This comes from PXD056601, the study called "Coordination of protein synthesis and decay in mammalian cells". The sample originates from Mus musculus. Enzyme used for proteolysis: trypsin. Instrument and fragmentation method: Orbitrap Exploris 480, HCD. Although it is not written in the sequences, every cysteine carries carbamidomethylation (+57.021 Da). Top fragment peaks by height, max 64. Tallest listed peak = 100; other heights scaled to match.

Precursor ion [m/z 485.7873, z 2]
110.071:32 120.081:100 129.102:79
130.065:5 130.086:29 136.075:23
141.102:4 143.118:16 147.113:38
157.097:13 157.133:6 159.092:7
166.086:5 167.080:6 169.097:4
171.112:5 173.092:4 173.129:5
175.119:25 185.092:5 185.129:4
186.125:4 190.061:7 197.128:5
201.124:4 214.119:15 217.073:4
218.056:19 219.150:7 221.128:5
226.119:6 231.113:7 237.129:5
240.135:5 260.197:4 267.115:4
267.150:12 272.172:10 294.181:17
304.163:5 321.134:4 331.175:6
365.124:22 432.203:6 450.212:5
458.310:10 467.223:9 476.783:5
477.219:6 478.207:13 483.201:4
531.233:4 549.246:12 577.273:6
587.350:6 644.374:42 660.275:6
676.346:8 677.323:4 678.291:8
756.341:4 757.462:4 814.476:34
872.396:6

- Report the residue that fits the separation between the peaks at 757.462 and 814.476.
  gap=57.014; residue=glycine (G); residue mass=57.021

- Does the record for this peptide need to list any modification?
  No reportable modification.

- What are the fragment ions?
  129.102: a2, 157.097: b2, 175.119: y1, 186.125: a3, 214.119: b3, 294.181: y5^2+, 458.310: y4, 476.783: prec-H2O^2+, 587.350: y5, 644.374: y6, 757.462: y7, 814.476: y8

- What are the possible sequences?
  #1 GVGLGEALVR: very high, 99%

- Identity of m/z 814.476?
  The peak at m/z 814.476 is assigned to y8, which represents the last 8 residues (GLGEALVR), charge 1+.

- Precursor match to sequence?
  Computed m/z 485.7876, giving -0.7 ppm error.

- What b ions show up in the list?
  b2 and b3.